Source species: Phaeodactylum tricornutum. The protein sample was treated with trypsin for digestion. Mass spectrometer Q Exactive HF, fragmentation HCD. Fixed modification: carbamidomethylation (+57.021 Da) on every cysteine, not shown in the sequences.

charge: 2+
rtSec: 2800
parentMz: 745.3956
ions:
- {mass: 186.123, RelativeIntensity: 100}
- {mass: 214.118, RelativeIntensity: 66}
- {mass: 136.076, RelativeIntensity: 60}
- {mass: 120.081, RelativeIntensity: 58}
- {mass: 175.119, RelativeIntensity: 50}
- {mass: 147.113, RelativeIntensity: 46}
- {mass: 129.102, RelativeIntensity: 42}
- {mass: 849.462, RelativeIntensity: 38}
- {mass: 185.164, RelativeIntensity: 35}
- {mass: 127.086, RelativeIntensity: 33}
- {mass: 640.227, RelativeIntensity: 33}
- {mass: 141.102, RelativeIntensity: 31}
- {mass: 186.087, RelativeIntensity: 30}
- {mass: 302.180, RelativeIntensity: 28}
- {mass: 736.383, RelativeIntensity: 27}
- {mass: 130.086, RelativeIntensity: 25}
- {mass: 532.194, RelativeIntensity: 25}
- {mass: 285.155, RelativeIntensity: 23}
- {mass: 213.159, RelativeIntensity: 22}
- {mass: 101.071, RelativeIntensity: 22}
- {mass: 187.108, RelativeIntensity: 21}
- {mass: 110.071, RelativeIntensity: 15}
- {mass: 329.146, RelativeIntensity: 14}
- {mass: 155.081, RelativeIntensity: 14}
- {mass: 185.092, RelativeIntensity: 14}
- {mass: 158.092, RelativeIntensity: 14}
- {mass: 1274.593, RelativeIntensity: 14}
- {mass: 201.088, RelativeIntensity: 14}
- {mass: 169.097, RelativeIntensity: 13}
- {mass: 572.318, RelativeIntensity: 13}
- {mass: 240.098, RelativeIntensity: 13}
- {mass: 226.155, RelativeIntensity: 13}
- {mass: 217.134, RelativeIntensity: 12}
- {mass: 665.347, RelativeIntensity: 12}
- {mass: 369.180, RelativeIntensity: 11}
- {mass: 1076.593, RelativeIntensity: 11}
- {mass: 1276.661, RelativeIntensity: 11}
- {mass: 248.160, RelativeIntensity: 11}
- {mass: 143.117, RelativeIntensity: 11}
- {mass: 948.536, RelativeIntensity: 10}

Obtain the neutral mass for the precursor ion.
1488.777 Da = 2 × (m/z − 1.00728).

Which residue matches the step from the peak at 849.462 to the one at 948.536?
The interval measures 99.074 and matches valine (V), residue mass 99.068.

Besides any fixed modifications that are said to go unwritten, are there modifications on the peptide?
No modifications to list.

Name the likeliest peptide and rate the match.
1. NVAEQVLANTTTTK: almost certain, 99%

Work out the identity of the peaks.
  101.071 Imm-Q
  129.102 y1-H2O
  130.086 y1-NH3
  147.113 y1
  186.123 a2
  214.118 b2
  248.160 y2
  285.155 b3
  329.146 int AEQ
  665.347 y6
  736.383 y7
  849.462 y8
  948.536 y9
  1076.593 y10
  1276.661 y12

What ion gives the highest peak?
You are looking at a2 at m/z 186.123, which corresponds to the first 2 residues (NV), charge 1+, minus CO.

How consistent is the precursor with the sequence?
The calculated m/z equals 745.3965; accordingly, the error equals -1.2 ppm.